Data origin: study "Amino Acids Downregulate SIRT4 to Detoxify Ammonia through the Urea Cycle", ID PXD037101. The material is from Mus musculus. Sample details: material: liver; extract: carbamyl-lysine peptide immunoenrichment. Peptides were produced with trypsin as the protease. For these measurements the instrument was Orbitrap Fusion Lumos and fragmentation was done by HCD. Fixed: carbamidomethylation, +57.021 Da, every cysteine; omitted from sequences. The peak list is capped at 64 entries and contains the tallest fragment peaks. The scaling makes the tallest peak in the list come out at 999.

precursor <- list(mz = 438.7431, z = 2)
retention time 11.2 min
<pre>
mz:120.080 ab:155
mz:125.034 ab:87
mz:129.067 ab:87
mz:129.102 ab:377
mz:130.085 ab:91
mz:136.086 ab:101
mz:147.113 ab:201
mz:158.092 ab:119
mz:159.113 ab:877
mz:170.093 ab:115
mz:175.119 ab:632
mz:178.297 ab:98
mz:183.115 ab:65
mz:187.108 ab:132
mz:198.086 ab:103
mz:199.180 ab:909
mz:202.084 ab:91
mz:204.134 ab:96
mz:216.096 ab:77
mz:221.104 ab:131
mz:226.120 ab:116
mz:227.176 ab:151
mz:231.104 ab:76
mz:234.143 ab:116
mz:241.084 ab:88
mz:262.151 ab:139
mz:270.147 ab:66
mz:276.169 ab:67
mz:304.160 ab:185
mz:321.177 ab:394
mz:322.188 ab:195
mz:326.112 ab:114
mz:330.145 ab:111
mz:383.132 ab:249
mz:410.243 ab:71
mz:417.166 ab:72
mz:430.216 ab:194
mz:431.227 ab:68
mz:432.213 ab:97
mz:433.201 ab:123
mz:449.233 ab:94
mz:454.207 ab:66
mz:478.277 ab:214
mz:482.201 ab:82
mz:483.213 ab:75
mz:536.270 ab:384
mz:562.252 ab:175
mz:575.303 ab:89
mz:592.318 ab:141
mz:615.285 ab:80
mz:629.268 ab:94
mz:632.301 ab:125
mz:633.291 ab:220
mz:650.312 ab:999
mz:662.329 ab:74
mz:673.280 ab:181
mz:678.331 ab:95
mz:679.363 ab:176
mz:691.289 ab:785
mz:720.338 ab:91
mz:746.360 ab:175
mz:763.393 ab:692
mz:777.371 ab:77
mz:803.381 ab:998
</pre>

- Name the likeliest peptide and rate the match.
  - ILNSQSSK, 0.99

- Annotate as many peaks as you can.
  147.113 y1; 234.143 y2; 321.177 y3; 449.233 y4; 536.270 y5; 650.312 y6; 763.393 y7; 227.176 b2; 129.102 y1-18; 130.085 y1-17; 431.227 y4-18; 432.213 y4-17; 632.301 y6-18; 633.291 y6-17; 746.360 y7-17; 410.243 b4-18; 199.180 a2

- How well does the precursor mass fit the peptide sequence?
  m/z calculated: 438.7429. Resulting error: +0.5 ppm.